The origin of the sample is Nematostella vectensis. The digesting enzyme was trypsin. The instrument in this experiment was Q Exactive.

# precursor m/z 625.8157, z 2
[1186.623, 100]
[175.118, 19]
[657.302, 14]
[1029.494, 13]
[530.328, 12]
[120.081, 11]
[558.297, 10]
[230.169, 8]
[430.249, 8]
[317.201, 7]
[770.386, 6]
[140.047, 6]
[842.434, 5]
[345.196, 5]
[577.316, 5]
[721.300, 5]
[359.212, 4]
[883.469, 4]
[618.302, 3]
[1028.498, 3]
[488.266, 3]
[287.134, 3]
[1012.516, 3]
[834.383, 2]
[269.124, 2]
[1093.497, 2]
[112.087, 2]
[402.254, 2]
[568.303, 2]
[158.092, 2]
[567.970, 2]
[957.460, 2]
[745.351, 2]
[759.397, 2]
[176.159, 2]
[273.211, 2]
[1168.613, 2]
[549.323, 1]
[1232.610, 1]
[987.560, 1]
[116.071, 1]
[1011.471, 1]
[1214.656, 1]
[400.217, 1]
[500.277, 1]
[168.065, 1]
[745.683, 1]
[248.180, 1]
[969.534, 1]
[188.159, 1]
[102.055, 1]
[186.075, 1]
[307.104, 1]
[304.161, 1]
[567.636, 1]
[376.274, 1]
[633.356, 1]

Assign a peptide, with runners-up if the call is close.
1. (+229.16)-DM(+15.99)NDIIER (prob. 0.99)

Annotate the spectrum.
102.055 imm. E; 112.087 imm. R-NH3; 158.092 y(1)-NH3; 175.118 y(1); 230.169 tag ion; 287.134 y(2)-NH3; 304.161 y(2); 317.201 a(1); 345.196 b(1); 400.217 y(3)-NH3; 530.328 y(4); 657.302 b(4)-CH4SO; 721.300 b(4); 759.397 y(6); 770.386 b(5)-CH4SO; 834.383 b(5); 842.434 y(7)-CH4SO; 883.469 b(6)-CH4SO; 1012.516 b(7)-CH4SO

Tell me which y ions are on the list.
y1, y2, y4 and y6.

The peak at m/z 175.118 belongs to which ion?
The peak at m/z 175.118 comes from y(1), that is, the last residue (R), charge 1+.